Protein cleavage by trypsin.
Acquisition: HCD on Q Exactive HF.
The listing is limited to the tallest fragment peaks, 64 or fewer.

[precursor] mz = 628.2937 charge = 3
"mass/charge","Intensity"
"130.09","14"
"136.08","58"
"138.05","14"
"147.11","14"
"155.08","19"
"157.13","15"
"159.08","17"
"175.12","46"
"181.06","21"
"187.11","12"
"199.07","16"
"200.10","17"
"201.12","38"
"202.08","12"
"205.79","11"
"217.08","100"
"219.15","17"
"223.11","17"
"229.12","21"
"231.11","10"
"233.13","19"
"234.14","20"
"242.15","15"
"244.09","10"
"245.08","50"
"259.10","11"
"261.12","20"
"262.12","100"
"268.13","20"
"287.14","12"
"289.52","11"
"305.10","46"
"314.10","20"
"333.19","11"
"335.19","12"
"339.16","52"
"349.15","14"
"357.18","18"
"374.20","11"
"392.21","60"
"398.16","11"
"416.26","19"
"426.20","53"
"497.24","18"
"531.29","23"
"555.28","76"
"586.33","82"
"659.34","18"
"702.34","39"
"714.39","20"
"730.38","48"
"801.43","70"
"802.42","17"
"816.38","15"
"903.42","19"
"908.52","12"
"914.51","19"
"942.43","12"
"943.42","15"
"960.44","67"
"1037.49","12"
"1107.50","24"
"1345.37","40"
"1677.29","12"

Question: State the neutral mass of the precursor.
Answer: Applying (m/z − 1.00728) × 3 yields 1881.859 Da.

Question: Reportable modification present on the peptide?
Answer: No.

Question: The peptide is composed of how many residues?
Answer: The peptide is 18 residues long.

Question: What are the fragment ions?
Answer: y1 at 147.11 | y2 at 234.14 | y3 at 335.19 | y4 at 392.21 | y5 at 555.28 | y6 at 702.34 | y7 at 816.38 | y8 at 903.42 | y9 at 960.44 | y10 at 1107.50 | b3 at 262.12 | y1-NH3 at 130.09 | y4-H2O at 374.20 | y9-H2O at 942.43 | y9-NH3 at 943.42 | int(GSN) at 259.10 | int(SAQ) at 287.14 | int(SNF) at 349.15 | imm(Y) at 136.08

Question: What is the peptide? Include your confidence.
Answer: {"GGFVESAQFGSNFYGTSK": 0.99}

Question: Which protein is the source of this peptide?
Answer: guanylate kinase (SMACR_01050, A0A8S8ZW15), residues 92 to 109.

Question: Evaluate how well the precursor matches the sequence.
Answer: +3.1 ppm, based on a calculated m/z of 628.2917.

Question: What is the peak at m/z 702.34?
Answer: That peak, m/z 702.34, is y6: the last 6 residues (FYGTSK), charge 1+.

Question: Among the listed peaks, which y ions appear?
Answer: y1, y2, y3, y4, y5, y6, y7, y8, y9 and y10.